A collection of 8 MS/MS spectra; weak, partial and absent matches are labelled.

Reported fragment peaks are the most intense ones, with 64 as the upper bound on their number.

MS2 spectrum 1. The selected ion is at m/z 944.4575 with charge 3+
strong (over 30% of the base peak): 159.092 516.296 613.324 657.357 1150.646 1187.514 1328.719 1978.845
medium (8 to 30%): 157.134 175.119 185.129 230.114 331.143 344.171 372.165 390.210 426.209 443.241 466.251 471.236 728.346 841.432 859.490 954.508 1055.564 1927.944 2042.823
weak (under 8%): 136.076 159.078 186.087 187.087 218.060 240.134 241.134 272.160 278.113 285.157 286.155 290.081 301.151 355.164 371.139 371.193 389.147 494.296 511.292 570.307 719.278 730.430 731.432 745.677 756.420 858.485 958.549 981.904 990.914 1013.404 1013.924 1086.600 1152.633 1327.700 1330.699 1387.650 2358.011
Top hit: LASAAENEDPTAGSESSGVTIIDFPGHR with an M+3 precursor
Confidence: fairly high
PTMs: none
Bonds covered: 10 of 27
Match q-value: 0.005
Residues whose order the peaks leave open: L1-A2, A4-D9, P10-V19, P25-H27
Matched peaks: [(157.134, "a2"), (175.119, "y1"), (185.129, "b2"), (230.114, "int ASA"), (272.160, "b3"), (301.151, "int ASAA"), (466.251, "y4"), (613.324, "y5"), (728.346, "y6"), (841.432, "y7"), (954.508, "y8"), (1055.564, "y9"), (1927.944, "y19")]

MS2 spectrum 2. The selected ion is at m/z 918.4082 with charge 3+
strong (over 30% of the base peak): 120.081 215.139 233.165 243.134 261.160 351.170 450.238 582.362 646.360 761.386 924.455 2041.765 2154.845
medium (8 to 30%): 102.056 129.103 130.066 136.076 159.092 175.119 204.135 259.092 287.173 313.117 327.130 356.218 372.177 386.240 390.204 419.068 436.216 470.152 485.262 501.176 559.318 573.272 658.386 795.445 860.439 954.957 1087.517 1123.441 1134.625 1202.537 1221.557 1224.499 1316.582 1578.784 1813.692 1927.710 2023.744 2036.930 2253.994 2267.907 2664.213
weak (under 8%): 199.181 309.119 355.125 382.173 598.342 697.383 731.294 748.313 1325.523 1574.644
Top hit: LELELLNDDEDQTTTSC[Carbamidomethyl]SDHSSSR with an M+1 precursor
Confidence: fairly high
PTMs: carbamidomethylation on C17
Bonds covered: 12 of 23
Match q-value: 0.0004
Residues whose order the peaks leave open: L1-E2, D8-Q12, T15-D19
Matched peaks: [(102.056, "immonium E"), (175.119, "y1"), (215.139, "a2"), (243.134, "b2"), (356.218, "b3"), (372.177, "int ELE"), (436.216, "y4"), (485.262, "b4"), (573.272, "y5"), (598.342, "b5"), (1123.441, "y10"), (1224.499, "y11"), (1325.523, "y12"), (1927.710, "y17"), (2023.744, "y18-H2O"), (2041.765, "y18"), (2154.845, "y19"), (2267.907, "y20")]

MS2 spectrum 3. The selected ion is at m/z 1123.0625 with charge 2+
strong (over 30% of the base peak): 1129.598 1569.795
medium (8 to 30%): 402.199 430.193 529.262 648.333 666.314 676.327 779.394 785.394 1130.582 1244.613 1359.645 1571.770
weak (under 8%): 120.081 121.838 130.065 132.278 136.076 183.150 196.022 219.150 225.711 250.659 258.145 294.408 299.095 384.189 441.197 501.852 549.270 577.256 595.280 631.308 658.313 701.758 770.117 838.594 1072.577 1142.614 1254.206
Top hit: VFN[Deamidated]GSGIPIDDGPPVLAEQYR
Confidence: fairly high
PTMs: deamidation on N3
Bonds covered: 8 of 20
Residues whose order the peaks leave open: V1-I7, P8-I9, P13-V15, E18-R21
Matched peaks: [(120.081, "immonium F"), (136.076, "immonium Y"), (219.150, "a2"), (258.145, "int SGI"), (441.197, "int PIDD"), (595.280, "y4"), (648.333, "a7"), (658.313, "b7-H2O"), (666.314, "y5"), (676.327, "b7"), (779.394, "y6"), (785.394, "y14++"), (1072.577, "y9"), (1129.598, "y10"), (1244.613, "y11"), (1359.645, "y12"), (1569.795, "y14")]

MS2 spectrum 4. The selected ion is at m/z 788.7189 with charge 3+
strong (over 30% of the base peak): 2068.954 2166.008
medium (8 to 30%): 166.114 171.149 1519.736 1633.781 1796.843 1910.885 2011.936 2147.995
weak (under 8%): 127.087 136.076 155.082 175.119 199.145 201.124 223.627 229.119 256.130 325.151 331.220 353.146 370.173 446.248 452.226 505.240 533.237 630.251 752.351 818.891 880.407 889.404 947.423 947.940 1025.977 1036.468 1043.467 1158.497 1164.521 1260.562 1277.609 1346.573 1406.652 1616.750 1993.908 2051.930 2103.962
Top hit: VVPGTNYNLEIQC[Propionamide]GMIDDRR
Confidence: medium
Matched peaks: [(127.087, "int PG-CO"), (136.076, "immonium Y"), (155.082, "int PG"), (166.114, "y2++"), (171.149, "a2"), (175.119, "y1"), (199.145, "b2"), (201.124, "int ID-CO"), (223.627, "y3++"), (229.119, "int ID"), (256.130, "int PGT"), (331.220, "y2"), (370.173, "int PGTN"), (446.248, "y3"), (505.240, "int NYNL"), (533.237, "int PGTNY"), (1025.977, "y17-H2O++"), (1036.468, "y8"), (1164.521, "y9"), (1277.609, "y10"), (1406.652, "y11"), (1519.736, "y12"), (1616.750, "y13-NH3"), (1633.781, "y13"), (1796.843, "y14"), (1910.885, "y15"), (1993.908, "y16-H2O"), (2011.936, "y16"), (2051.930, "y17-NH3"), (2068.954, "y17"), (2147.995, "y18-H2O"), (2166.008, "y18")]

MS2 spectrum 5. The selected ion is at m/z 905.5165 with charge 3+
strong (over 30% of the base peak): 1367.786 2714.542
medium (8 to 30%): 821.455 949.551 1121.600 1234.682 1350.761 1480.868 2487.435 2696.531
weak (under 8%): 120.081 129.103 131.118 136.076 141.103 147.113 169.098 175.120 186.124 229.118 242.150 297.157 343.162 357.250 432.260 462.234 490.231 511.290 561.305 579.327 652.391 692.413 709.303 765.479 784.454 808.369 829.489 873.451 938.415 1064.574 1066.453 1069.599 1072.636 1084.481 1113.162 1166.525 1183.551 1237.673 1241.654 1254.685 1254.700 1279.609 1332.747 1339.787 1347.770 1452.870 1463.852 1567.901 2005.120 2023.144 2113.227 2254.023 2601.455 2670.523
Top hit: LDNFINRPVK[Carbamidomethyl]LIIGDKEIFGISR
Confidence: medium
Matched peaks: [(120.081, "immonium F"), (175.120, "y1"), (229.118, "b2"), (343.162, "b3"), (432.260, "y4"), (462.234, "a4"), (490.231, "b4"), (561.305, "y10++"), (579.327, "y5"), (692.413, "y6"), (821.455, "y7"), (949.551, "y8"), (1064.574, "y9"), (1113.162, "y19++"), (1121.600, "y10"), (1234.682, "y11"), (1237.673, "b10-NH3"), (1254.700, "b10"), (1339.787, "a11"), (1347.770, "y12"), (1350.761, "b11-NH3"), (1367.786, "b11"), (1452.870, "a12"), (1463.852, "b12-NH3"), (1480.868, "b12"), (2005.120, "b17-H2O"), (2023.144, "b17"), (2601.455, "y22"), (2714.542, "p")]

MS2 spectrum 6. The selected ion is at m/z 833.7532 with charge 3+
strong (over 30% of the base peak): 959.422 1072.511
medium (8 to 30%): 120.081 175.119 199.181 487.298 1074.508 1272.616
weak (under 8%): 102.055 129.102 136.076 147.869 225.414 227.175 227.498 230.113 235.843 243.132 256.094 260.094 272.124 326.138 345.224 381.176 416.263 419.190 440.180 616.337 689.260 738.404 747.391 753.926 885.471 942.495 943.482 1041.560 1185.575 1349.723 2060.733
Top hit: IIEEGPVFGVDASIIN[Ammonia-loss]DMEAAAVR
Confidence: medium
Matched peaks: [(102.055, "immonium E"), (120.081, "immonium F"), (175.119, "y1"), (199.181, "a2"), (227.175, "b2"), (243.132, "int IE"), (272.124, "int GVD"), (345.224, "y3"), (416.263, "y4"), (419.190, "int FGVD"), (487.298, "y5"), (616.337, "y6"), (738.404, "b7"), (747.391, "y7"), (885.471, "b8"), (942.495, "b9"), (959.422, "y9"), (1041.560, "b10"), (1072.511, "y10"), (1272.616, "y12")]

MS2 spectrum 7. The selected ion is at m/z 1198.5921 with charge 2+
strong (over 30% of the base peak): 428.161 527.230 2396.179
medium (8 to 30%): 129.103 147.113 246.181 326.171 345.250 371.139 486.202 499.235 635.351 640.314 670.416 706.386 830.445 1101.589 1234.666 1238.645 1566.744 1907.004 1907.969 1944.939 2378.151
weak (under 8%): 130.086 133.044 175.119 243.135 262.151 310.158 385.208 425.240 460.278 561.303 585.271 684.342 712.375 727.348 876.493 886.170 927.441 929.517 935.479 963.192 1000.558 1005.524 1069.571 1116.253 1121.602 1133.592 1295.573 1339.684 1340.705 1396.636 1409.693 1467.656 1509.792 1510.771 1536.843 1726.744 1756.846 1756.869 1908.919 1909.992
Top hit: C[Pyro-carbamidomethyl]IGGGVLSC[Carbamidomethyl]GLTHTAVC[Carbamidomethyl]PLDVVK
Confidence: medium
Matched peaks: [(129.103, "y1-H2O"), (130.086, "y1-NH3"), (133.044, "immonium C(cam)"), (147.113, "y1"), (246.181, "y2"), (326.171, "int PLD"), (345.250, "y3"), (371.139, "b4"), (425.240, "int PLDV"), (428.161, "b5"), (460.278, "y4"), (486.202, "int C[Carbamidomethyl]PLD"), (499.235, "a6"), (527.230, "b6"), (640.314, "b7"), (670.416, "y6"), (727.348, "b8"), (830.445, "y7"), (929.517, "y8"), (935.479, "y17++"), (1000.558, "y9"), (1101.589, "y10"), (1238.645, "y11"), (1295.573, "b13"), (1339.684, "y12"), (1396.636, "b14"), (1467.656, "b15"), (1509.792, "y14"), (1566.744, "b16"), (1726.744, "b17"), (1756.869, "y16"), (2396.179, "p")]

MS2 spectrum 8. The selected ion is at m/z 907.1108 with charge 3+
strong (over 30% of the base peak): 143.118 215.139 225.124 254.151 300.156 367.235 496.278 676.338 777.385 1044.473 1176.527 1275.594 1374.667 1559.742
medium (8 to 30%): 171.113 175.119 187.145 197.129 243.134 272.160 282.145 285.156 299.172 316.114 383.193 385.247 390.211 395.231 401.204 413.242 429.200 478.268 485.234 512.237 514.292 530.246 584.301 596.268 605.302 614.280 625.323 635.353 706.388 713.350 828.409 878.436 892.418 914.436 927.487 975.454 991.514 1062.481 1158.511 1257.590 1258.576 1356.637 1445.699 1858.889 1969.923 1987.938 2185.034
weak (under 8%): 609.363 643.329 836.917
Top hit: no reliable match

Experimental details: Derived from Trypanosoma brucei. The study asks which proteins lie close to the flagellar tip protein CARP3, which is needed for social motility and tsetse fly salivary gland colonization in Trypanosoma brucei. Proteolysis: trypsin. Spectra were acquired on Q Exactive. Processing: isotope clusters collapsed and converted to charge 1; other peaks left as measured.